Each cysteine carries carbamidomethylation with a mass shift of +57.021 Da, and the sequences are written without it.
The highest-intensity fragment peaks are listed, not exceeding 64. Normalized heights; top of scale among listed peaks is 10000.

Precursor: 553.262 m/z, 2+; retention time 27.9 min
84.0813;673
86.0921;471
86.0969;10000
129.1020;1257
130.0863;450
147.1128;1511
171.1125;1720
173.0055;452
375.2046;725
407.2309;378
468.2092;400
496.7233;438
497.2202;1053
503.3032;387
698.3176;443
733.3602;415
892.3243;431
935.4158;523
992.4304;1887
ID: IGSDDDKPMK
Chance of being right: 99%
Monoisotopic mass: 1104.5121 Da
Matched intensity: 86%
Bonds covered: 6 of 9
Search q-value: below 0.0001
Ions assigned:
| m/z | ion |
|---|---|
| 147.1128 | y1 |
| 375.2046 | y3 |
| 503.3032 | y4 |
| 733.3602 | y6 |
| 935.4158 | y8 |
| 468.2092 | y8(2+) |
| 992.4304 | y9 |
| 496.7233 | y9(2+) |
| 171.1125 | b2 |
| 129.1020 | y1-H2O |
| 130.0863 | y1-NH3 |
| 84.0813 | Imm-K-NH3 |
| 86.0969 | Imm-L/I |

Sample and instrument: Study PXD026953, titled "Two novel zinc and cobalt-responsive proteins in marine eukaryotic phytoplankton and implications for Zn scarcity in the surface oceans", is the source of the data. Sample conditions: organism: Thalassiosira pseudonana; strain: CCMP1335; material: whole cells; treatment: zinc added (no cobalt); time: log phase; medium: EDTA-buffered trace metal seawater medium. The digest was prepared with trypsin. Acquisition was done on Q Exactive.